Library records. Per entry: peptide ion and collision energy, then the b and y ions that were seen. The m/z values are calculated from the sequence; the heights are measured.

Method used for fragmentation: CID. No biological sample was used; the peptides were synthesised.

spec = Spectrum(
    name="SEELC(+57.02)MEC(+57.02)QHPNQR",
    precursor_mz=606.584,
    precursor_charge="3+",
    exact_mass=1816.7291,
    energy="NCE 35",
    mz_values=[217.0819, 326.1697, 346.1245, 459.2086, 470.2143, 514.2732, 534.7356, 600.2559, 619.2392, 651.3322, 680.2712, 736.8132, 750.2797, 779.3907, 801.3345, 822.3160, 879.3223],
    intensity_values=[140, 10, 130, 140, 80, 60, 230, 180, 30, 10, 719, 300, 20, 20, 999, 10, 20],
    label=["b2", "y5++", "b3", "b4", "y7++", "y4", "y8++", "y9++", "b5", "y5", "y10++", "y11++", "b6", "y6", "y12++", "b13++", "b7"]
)

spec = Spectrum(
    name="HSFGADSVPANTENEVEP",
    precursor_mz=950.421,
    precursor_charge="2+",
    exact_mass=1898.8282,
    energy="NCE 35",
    mz_values=[615.2521, 702.2842, 714.3129, 716.3098, 778.8342, 801.3526, 817.3574, 828.3685, 892.8897, 898.4053, 931.4003, 969.4424, 1083.4854, 1099.4902, 1184.5331, 1198.5586, 1285.5907, 1313.5757, 1427.6187, 1528.6761, 1556.6611, 1655.7296, 1784.7722],
    intensity_values=[30, 30, 20, 10, 50, 999, 20, 70, 739, 30, 50, 30, 60, 819, 20, 20, 30, 50, 10, 10, 30, 140, 10],
    label=["b6", "b7", "b14++", "y6", "b15++", "b8", "y7", "b16++", "b17++", "b9", "y8", "b10", "b11", "y10", "b12", "y11", "y12", "b13", "b14", "y15", "b15", "b16", "b17"]
)

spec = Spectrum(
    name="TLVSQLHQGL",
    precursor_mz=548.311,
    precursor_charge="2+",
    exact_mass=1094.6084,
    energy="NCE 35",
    mz_values=[189.1234, 215.1390, 284.1661, 314.2074, 317.1819, 348.1954, 390.2242, 391.7114, 401.2395, 441.2456, 454.2408, 482.7642, 497.7876, 529.2980, 567.3250, 642.3821, 695.3835, 779.4410, 782.4155, 881.4839, 907.4996, 964.5211],
    intensity_values=[10, 420, 40, 230, 60, 20, 20, 50, 120, 500, 260, 609, 60, 80, 250, 140, 140, 170, 889, 999, 30, 60],
    label=["y2", "b2", "y5++", "b3", "y3", "y6++", "b7++", "y7++", "b4", "y8++", "y4", "b9++", "y9++", "b5", "y5", "b6", "y6", "b7", "y7", "y8", "b8", "b9"]
)

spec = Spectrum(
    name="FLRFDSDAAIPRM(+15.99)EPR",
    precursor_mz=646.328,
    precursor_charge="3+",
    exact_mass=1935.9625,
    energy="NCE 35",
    mz_values=[272.1717, 528.7845, 629.8141, 679.3562, 695.3673, 760.8618, 768.8850, 801.4036, 833.4063, 881.4152, 881.9327, 1023.4894],
    intensity_values=[437, 291, 62, 83, 21, 42, 21, 853, 999, 354, 187, 42],
    label=["y2", "y9++", "y11++", "b5", "b12++", "y13++", "b13++", "y6", "b14++", "b7", "b15++", "b9"]
)

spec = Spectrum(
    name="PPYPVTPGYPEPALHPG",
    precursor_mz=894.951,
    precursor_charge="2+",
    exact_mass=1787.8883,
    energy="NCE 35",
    mz_values=[310.1510, 358.1761, 554.2973, 591.3250, 618.3064, 655.3450, 716.3670, 797.8986, 809.4192, 817.4203, 857.4354, 972.4825, 1134.5579, 1198.5779, 1235.6055, 1366.6677, 1431.7267, 1479.7518, 1616.8108],
    intensity_values=[30, 40, 20, 110, 10, 70, 20, 20, 999, 60, 40, 150, 120, 230, 20, 60, 60, 300, 20],
    label=["y3", "b3", "b5", "y6", "y12++", "b6", "y14++", "y15++", "b8", "y8", "b16++", "b9", "y11", "b11", "y12", "b13", "y14", "b14", "b15"]
)

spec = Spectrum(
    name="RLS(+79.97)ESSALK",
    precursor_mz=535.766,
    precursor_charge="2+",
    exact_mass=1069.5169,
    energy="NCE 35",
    mz_values=[253.1527, 260.1969, 270.1924, 283.6203, 327.1364, 331.2340, 370.6524, 401.1731, 406.1709, 418.2660, 437.1908, 457.7152, 462.7130, 505.2980, 566.2334, 634.3406, 653.2654, 740.2975, 801.3390, 811.3346, 914.4230, 924.4186],
    intensity_values=[60, 370, 719, 30, 30, 250, 40, 60, 30, 280, 100, 90, 80, 869, 170, 909, 90, 80, 480, 220, 70, 999],
    label=["y5++", "y2", "b2", "b4++", "b5++", "y3", "b6++", "y7++", "b7++", "y4", "b3", "y8++", "b8++", "y5", "b4", "y6", "b5", "b6", "y7", "b7", "y8", "b8"]
)

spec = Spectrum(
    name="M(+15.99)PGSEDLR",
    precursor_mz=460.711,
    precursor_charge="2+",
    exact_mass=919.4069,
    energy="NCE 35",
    mz_values=[175.1190, 245.0954, 288.2030, 302.1169, 387.1931, 389.1489, 403.2299, 532.2725, 619.3046, 633.2184, 676.3260, 773.3788],
    intensity_values=[20, 100, 999, 20, 40, 30, 70, 30, 60, 579, 240, 40],
    label=["y1", "b2", "y2", "b3", "y7++", "b4", "y3", "y4", "y5", "b6", "y6", "y7"]
)

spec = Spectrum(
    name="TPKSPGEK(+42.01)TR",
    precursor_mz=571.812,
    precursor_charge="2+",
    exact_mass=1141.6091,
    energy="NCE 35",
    mz_values=[175.1190, 199.1077, 316.6718, 327.2027, 365.1981, 408.7141, 414.2347, 446.2722, 472.7616, 484.7560, 511.2875, 521.2880, 632.3362, 697.3515, 729.3890, 816.4210, 867.4570, 944.5160, 968.5048],
    intensity_values=[10, 30, 10, 140, 50, 60, 220, 60, 999, 20, 30, 130, 50, 20, 779, 519, 20, 80, 20],
    label=["y1", "b2", "y5++", "b3", "y6++", "y7++", "b4", "y3", "y8++", "b9++", "b5", "y9++", "y5", "b7", "y6", "y7", "b8", "y8", "b9"]
)